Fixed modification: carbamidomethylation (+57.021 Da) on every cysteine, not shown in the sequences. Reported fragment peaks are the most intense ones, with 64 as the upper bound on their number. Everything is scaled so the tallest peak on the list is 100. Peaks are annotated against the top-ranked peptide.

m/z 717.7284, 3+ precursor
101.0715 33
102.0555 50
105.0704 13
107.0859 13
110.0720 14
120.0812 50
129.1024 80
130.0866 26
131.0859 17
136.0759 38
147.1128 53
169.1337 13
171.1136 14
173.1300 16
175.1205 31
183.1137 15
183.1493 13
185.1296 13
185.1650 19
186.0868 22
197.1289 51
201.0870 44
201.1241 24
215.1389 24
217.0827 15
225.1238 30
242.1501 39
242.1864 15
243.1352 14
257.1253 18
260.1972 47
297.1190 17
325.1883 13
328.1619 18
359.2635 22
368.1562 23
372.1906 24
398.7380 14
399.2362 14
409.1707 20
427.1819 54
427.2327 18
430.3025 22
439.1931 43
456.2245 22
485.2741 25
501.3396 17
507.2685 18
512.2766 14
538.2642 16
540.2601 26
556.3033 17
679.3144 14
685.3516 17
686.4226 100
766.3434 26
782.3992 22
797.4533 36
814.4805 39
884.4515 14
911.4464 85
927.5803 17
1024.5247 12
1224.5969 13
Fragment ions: {"imm(Q)": 101.07, "imm(E)": 102.06, "y1-H2O": 129.10, "y1-NH3": 130.09, "y1": 147.11, "AV internal": 171.11, "IS-CO internal": 173.13, "IS-H2O internal": 183.11, "IA internal": 185.13, "QG internal": 186.09, "a2": 197.13, "AE internal": 201.09, "IS internal": 201.12, "EI-CO internal": 215.14, "b2": 225.12, "LQ internal": 242.15, "y2-H2O": 242.19, "EI internal": 243.14, "GQA internal": 257.13, "y2": 260.20, "GQAA internal": 328.16, "y3": 359.26, "KNE internal": 372.19, "y8-NH3 2+": 399.24, "b4-H2O": 409.17, "b4": 427.18, "LQGQ internal": 427.23, "y4": 430.30, "b8 2+": 456.22, "LKNE internal": 485.27, "y5": 501.34, "b5": 540.26, "y7": 686.42, "b7": 782.40, "y8-NH3": 797.45, "y8": 814.48, "b8": 911.45, "y9": 927.58, "b9": 1024.52, "b11": 1224.60}
Top candidate: [-17.0265]-QISDLKNEIAELQGQAAVLK - very strong, 99%
Modified residues: cyclisation to pyroglutamate on the N-terminus; Elemental formula: C94H159N25O32; Calculated monoisotopic mass: 2150.1583 Da; Intensity explained: 72%; Neutral mass: 2150.163 Da

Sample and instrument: Sample source (organism): Homo sapiens. The sample: material: peripheral blood mononuclear cells; treatment: inflammatory stimulation; extract: nuclear proteins; method: Q Exactive LC-MS/MS. The digestion used trypsin. Tandem mass spectra were obtained by HCD.